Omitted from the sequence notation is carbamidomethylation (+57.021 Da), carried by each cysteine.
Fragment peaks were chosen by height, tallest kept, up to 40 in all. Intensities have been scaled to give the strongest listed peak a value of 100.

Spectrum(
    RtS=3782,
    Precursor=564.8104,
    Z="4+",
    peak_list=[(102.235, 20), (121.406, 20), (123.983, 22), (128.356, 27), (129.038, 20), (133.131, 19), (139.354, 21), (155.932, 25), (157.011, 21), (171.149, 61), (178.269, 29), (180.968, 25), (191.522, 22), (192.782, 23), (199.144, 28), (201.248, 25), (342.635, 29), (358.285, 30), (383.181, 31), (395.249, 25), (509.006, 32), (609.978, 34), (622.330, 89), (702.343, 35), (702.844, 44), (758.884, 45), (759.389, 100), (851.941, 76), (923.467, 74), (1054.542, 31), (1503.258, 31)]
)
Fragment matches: y10++ 622.330 | y11++ +C 702.343 | y12++ +L 758.884 | y14++ +SV 851.941 | b2 +VV 199.144 | a2 171.149 | y11++ isotope 702.844
Best candidate: VVIIESVLCPSHFRETLTR
Reliability: strong, 90%
Molecular formula: C100H166N28O29S | Mass error: +1.3 ppm | Intensity explained: 34% | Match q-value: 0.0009 | Protein's organism: Homo sapiens | Measured neutral mass: 2255.212 Da | Order taken from the database: I3-E5, S6-V7, P10-R19

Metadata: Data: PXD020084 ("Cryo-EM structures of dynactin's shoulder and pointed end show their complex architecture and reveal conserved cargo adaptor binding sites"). Sample source (organism): Homo sapiens. Conditions of this sample: run type: fraction series; material: purified dynactin complex from brain; treatment: BS3 crosslinking; dose: 1.5 mM BS3; time: 2 hours crosslinking at 4 °C; extract: strong cation exchange crosslink enrichment; fraction: SCX fractions 18-19. Proteolysis: trypsin. Mass spectrometer used: Orbitrap Fusion Lumos.